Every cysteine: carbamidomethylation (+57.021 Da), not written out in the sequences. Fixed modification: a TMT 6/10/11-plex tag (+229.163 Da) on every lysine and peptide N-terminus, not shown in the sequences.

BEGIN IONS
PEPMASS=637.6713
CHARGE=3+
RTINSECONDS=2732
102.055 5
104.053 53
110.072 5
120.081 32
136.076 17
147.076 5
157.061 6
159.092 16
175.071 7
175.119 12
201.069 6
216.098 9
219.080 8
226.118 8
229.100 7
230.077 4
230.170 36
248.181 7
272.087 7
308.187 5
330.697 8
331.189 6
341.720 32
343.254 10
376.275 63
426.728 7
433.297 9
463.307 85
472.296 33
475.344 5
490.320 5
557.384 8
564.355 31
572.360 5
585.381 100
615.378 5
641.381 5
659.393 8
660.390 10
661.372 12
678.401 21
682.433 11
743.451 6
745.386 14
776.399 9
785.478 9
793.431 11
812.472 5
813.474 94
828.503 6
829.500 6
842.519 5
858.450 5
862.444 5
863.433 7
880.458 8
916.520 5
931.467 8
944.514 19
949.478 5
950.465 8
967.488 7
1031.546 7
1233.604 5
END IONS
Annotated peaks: 376.275 y1 +K, 463.307 y2 +S, 564.355 y3 +T, 678.401 y4 +N, 793.431 y5 +D, 880.458 y6 +S, 967.488 y7 +S, 343.254 b1 +L, 472.296 b2 +E, 585.381 b3 +L, 682.433 b4 +P, 813.474 b5 +M, 944.514 b6 +M, 1031.546 b7 +S, 1233.604 b9 +SD, 660.390 y4-H2O, 661.372 y4-NH3, 330.697 y4-H2O(2+), 331.189 y4-NH3(2+), 776.399 y5-NH3, 862.444 y6-H2O, 863.433 y6-NH3, 949.478 y7-H2O, 950.465 y7-NH3, 557.384 a3, 785.478 a5, 916.520 a6, 147.076 internal SS-CO, 157.061 internal SS-H2O, 175.071 internal SS, 201.069 internal MS-H2O, 216.098 internal NT, 219.080 internal MS, 229.100 internal PM, 230.077 internal DN, 102.055 Imm-E, 104.053 Imm-M, 230.170 tag ion
Peptide call: LELPMMSSDNTSK
Confidence: near certain
PTMs: only the fixed ones | Chemical formula: C75[13C]8H141N17[15N]2O27S2 | Intensity explained: 75% | Bond coverage: 12 of 12 | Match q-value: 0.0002 | Protein's organism: Oceanidesulfovibrio marinus | Measured neutral mass: 1909.992 Da | Residues whose order the peaks leave open: none

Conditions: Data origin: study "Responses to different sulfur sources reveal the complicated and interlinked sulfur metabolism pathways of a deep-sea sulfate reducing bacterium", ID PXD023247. The sample material stems from Oceanidesulfovibrio marinus. Experimental condition: run type: fraction series; strain: CS1; material: cells. Digestion enzyme: trypsin. Setup: Q Exactive Plus, HCD.